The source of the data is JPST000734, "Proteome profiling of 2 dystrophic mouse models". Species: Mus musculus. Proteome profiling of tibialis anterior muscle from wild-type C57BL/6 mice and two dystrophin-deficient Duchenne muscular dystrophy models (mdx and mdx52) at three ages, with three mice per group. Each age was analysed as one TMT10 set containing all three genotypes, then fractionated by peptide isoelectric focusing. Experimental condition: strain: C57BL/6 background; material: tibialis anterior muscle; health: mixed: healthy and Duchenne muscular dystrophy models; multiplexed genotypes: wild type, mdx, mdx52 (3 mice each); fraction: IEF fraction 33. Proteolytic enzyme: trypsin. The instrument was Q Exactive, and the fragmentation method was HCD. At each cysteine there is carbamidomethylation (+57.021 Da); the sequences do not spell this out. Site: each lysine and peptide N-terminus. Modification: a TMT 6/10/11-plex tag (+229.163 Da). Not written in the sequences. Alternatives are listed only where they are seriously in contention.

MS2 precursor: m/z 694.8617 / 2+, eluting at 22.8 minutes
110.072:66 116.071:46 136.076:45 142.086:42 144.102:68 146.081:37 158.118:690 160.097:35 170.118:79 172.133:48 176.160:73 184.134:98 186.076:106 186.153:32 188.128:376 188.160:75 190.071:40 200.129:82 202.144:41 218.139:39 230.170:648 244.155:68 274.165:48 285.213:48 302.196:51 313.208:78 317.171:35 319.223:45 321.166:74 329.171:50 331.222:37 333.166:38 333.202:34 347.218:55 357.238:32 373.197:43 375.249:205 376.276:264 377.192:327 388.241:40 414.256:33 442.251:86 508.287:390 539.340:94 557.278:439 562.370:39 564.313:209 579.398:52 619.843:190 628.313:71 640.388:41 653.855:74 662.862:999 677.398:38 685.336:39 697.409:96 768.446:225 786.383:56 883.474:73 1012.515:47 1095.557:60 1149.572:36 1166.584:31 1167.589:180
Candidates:
- M[+15.9949]EDAGTYK - very likely
Formula: C54[13C]8H99N11[15N]2O20S
Calculated mass: 1387.7059 Da
Mass error: +2.1 ppm
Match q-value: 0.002
Protein match: SLAM family member 5 (Cd84, Q18PI6)
Protein positions: 99-106
Organism: Mus musculus
Measured neutral mass: 1387.709 Da
Peaks accounted for: 662.862 p-64^2+, 230.170 whole tag, 557.278 b3-64, 376.276 y1, 768.446 y5, 697.409 y4, 539.340 y2, 442.251 b2-64, 883.474 y6, 628.313 b4-64, 786.383 b6-64, 1012.515 y7, 136.076 Imm-Y, 640.388 y3, 685.336 b5-64